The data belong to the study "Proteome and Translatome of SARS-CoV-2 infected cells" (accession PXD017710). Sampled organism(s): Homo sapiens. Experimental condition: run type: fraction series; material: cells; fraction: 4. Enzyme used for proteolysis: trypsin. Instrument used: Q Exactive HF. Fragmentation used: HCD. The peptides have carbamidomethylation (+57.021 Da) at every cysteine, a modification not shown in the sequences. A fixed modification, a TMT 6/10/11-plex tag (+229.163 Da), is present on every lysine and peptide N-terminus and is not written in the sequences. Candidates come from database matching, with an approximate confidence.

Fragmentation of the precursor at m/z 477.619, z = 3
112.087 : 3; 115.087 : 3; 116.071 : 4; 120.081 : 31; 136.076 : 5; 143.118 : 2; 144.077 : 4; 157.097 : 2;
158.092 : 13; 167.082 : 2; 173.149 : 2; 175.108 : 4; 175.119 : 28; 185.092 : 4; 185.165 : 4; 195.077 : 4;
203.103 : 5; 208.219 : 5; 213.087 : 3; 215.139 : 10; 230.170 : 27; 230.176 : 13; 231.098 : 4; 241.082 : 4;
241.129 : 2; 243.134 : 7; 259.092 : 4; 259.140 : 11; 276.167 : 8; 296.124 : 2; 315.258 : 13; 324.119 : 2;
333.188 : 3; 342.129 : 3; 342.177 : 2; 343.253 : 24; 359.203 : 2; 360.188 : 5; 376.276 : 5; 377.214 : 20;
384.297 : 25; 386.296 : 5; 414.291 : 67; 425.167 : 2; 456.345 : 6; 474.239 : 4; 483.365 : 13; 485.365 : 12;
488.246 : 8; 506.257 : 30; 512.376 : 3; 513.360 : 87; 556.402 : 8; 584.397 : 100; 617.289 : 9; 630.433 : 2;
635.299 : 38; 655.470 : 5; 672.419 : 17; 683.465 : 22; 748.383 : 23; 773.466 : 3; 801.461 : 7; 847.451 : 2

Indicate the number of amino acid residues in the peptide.
A total of 11 residues.

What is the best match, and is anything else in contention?
IAVAVLEETTR (99%)

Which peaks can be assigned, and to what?
112.087 → imm. R-NH3
158.092 → y1-NH3
175.108 → int. TT-CO
175.119 → y1
185.092 → int. TT-H2O
203.103 → int. TT
213.087 → int. ET-H2O
215.139 → int. LE-CO
230.170 → intact tag
231.098 → int. ET
241.082 → int. EE-H2O
243.134 → int. LE
259.092 → int. EE
259.140 → y2-NH3
276.167 → y2
315.258 → a1
343.253 → b1
359.203 → y3-H2O
360.188 → y3-NH3
377.214 → y3
386.296 → a2
414.291 → b2
485.365 → a3
488.246 → y4-H2O
506.257 → y4
513.360 → b3
556.402 → a4
584.397 → b4
617.289 → y5-H2O
635.299 → y5
655.470 → a5
683.465 → b5
748.383 → y6
847.451 → y7